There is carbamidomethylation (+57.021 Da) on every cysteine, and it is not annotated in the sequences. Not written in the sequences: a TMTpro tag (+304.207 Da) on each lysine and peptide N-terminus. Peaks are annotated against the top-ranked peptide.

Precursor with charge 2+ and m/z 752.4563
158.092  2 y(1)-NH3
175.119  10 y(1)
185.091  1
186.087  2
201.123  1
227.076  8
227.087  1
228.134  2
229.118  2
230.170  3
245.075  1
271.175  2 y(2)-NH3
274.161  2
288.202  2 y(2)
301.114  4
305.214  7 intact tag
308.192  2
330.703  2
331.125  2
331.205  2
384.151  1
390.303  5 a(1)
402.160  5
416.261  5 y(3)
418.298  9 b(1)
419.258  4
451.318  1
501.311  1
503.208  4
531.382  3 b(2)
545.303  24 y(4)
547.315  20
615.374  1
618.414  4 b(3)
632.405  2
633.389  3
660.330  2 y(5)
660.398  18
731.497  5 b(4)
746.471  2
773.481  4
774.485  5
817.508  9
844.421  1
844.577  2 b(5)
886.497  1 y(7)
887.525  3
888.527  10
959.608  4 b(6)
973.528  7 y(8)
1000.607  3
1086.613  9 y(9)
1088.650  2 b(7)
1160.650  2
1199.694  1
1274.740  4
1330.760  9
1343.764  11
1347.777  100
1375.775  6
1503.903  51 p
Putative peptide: ILSLLDEQLR - secure, 99%
Calculated mass: 1502.8993 Da | Mass error: -0.8 ppm | Matched intensity: 37% | Backbone bonds with an ion: 9 of 9 | Neutral mass: 1502.898 Da

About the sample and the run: Protease for the digest: trypsin. Analysis was carried out on Orbitrap Exploris 480. These are deconvoluted peaks, so an ion of higher charge, the precursor included, can appear at its 1+ m/z.